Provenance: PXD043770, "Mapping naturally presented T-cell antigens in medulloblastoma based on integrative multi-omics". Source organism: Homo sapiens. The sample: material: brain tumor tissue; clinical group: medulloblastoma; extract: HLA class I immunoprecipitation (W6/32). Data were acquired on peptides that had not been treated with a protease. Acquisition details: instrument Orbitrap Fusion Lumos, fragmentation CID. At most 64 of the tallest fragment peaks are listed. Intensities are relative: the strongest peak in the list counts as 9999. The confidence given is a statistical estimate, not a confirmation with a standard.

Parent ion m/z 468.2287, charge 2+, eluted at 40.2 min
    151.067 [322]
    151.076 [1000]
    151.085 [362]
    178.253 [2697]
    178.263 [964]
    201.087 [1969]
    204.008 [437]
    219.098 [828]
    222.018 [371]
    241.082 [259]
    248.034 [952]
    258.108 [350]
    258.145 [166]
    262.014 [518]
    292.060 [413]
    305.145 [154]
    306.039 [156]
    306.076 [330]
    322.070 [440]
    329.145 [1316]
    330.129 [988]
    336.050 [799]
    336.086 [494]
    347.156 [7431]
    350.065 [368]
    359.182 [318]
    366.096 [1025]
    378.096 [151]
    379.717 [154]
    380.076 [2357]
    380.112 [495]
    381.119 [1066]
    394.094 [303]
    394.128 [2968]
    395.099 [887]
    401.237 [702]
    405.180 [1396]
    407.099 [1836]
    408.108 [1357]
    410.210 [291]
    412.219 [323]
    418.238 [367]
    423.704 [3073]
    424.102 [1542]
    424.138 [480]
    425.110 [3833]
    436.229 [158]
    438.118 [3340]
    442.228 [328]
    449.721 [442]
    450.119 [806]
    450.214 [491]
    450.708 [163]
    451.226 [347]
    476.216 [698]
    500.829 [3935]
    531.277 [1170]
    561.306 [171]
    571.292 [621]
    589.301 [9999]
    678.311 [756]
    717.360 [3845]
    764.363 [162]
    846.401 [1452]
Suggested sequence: SAVM[Oxidation]ALQEA
Conf.: very strong
Alternatives: none close
Monoisotopic mass: 934.4430 Da; Intensity explained: 44%
Ions assigned:
    151.067 [322] none
    151.076 [1000] none
    151.085 [362] none
    178.253 [2697] none
    178.263 [964] none
    201.087 [1969] y2-H2O
    204.008 [437] none
    219.098 [828] y2
    222.018 [371] none
    241.082 [259] none
    248.034 [952] none
    258.108 [350] internal-QE
    258.145 [166] b3
    262.014 [518] none
    292.060 [413] none
    305.145 [154] none
    306.039 [156] none
    306.076 [330] none
    322.070 [440] none
    329.145 [1316] y3-H2O
    330.129 [988] y3-NH3
    336.050 [799] none
    336.086 [494] none
    347.156 [7431] y3
    350.065 [368] none
    359.182 [318] none
    366.096 [1025] none
    378.096 [151] none
    379.717 [154] none
    380.076 [2357] none
    380.112 [495] none
    381.119 [1066] none
    394.094 [303] none
    394.128 [2968] none
    395.099 [887] none
    401.237 [702] none
    405.180 [1396] b4
    407.099 [1836] none
    408.108 [1357] none
    410.210 [291] none
    412.219 [323] b5-CH4SO
    418.238 [367] none
    423.704 [3073] none
    424.102 [1542] none
    424.138 [480] none
    425.110 [3833] none
    436.229 [158] precursor-CH4SO(2+)
    438.118 [3340] none
    442.228 [328] y4-H2O
    449.721 [442] none
    450.119 [806] none
    450.214 [491] none
    450.708 [163] none
    451.226 [347] none
    476.216 [698] b5
    500.829 [3935] none
    531.277 [1170] y5
    561.306 [171] a6
    571.292 [621] b6-H2O
    589.301 [9999] b6
    678.311 [756] y6
    717.360 [3845] b7
    764.363 [162] none
    846.401 [1452] b8